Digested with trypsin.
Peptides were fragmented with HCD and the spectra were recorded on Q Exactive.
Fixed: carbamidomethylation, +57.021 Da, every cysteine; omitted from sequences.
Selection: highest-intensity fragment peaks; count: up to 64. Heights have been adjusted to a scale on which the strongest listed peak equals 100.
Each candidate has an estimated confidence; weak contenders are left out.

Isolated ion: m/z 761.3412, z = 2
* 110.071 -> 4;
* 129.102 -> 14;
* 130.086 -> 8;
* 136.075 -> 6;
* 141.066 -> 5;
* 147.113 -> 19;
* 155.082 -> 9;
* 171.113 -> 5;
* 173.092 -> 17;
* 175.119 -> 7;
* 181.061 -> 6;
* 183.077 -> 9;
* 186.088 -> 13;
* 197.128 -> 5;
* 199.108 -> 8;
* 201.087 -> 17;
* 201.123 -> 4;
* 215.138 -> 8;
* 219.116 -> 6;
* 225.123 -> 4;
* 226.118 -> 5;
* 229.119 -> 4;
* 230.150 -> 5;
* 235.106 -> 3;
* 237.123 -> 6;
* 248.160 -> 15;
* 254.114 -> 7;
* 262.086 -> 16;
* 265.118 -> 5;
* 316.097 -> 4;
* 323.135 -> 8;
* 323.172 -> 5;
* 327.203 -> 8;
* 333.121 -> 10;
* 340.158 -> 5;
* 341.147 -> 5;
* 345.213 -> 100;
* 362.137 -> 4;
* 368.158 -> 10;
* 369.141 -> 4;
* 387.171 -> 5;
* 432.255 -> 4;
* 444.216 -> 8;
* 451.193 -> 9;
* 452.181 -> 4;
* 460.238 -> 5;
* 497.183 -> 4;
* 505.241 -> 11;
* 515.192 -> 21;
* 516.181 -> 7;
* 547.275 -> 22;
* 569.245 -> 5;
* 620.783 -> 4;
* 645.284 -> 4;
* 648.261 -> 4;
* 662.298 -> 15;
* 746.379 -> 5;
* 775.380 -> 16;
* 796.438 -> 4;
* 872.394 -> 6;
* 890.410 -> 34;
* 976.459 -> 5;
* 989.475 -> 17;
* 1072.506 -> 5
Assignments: 147.11 is y(1) +K, 248.16 is y(2) +T, 345.21 is y(3) +P, 460.24 is y(4) +D, 547.28 is y(5) +S, 662.30 is y(6) +D, 775.38 is y(7) +L, 890.41 is y(8) +D, 989.48 is y(9) +V, 201.09 is b(2) +EA, 129.10 is y(1)-H2O, 130.09 is y(1)-NH3, 230.15 is y(2)-H2O, 327.20 is y(3)-H2O, 872.39 is y(8)-H2O, 183.08 is b(2)-H2O, 254.11 is b(3)-H2O, 368.16 is b(4)-H2O, 369.14 is b(4)-NH3, 515.19 is b(5)-H2O, 516.18 is b(5)-NH3, 173.09 is a(2), 171.11 is internal PT-CO, 186.09 is internal AN, 199.11 is internal PT, 201.12 is internal DL-CO, 229.12 is internal DL, 262.09 is internal NM[Oxidation], 333.12 is internal ANM[Oxidation], 362.14 is internal M[Oxidation]VD
Candidate sequences:
1) EAANM[Oxidation]VDLDSDPTK 99%
Mods: oxidation on M5
Molecular formula: C61H100N16O27S
Mass error: +0.9 ppm
Matched intensity: 70%
Stretches of unproven order: E1-A2, A3-M5